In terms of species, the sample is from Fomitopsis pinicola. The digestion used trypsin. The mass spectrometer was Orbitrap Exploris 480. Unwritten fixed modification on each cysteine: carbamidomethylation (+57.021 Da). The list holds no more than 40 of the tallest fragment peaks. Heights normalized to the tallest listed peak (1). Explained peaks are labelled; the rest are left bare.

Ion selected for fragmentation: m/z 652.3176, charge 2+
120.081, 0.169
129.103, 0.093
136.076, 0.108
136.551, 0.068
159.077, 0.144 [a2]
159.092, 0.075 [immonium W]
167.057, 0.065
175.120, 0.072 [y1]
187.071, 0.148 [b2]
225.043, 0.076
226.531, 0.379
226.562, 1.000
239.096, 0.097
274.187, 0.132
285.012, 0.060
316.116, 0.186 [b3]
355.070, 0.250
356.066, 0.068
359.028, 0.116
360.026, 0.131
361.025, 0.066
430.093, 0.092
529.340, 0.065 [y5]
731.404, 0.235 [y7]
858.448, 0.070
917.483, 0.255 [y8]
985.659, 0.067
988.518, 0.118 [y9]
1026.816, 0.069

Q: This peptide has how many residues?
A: 12 amino acid residues.

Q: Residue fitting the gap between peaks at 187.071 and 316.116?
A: A difference of 129.045 is observed; it matches glutamate (E), residue mass 129.043.

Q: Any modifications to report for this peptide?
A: No, nothing to report.

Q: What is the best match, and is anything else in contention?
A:
  DAEAWSDAILGR, 0.99

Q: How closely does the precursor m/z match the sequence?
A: +0.2 ppm, based on a calculated m/z of 652.3175.

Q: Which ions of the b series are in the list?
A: b2 and b3.